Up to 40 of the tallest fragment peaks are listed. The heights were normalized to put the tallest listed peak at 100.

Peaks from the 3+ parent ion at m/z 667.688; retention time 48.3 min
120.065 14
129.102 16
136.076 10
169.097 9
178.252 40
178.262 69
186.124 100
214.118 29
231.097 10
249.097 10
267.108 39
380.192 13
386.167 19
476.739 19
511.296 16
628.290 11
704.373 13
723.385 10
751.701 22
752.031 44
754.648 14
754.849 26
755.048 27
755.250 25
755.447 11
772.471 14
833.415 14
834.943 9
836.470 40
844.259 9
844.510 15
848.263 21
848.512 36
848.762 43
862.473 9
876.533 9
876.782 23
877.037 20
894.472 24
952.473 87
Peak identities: 120.07 [y1 +T] | 386.17 [y3 +HE] | 628.29 [y5 +LE] | 952.47 [y8 +PNL] | 476.74 [y8 2+] | 894.47 [y15 2+] | 214.12 [b2 +NV] | 231.10 [y2-H2O] | 862.47 [y15-CH4SO 2+] | 186.12 [a2] | 380.19 [int(LEH)] | 704.37 [int(PNLLEH)] | 136.08 [immonium Y]
Likeliest peptide: NVGYKKM[+15.9949]VLPNLLEHET
Match probability: 0.90
Molecular formula: C89H145N23O27S
Explained intensity: 36%
Cleavages seen: 5 of 16
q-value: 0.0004
Neutral mass: 2000.042 Da
Residues the ladder does not order: N1-V2, G3-L9, P10-L12, L13-E14, H15-E16

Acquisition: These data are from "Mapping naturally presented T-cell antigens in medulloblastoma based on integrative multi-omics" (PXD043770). The sample under study is from Homo sapiens. Recorded for this sample: material: brain tumor tissue; clinical group: medulloblastoma; extract: HLA class II immunoprecipitation (Tü39 and L243). Enzyme: none (no digestion step). Spectra were recorded on Orbitrap Fusion Lumos using HCD fragmentation.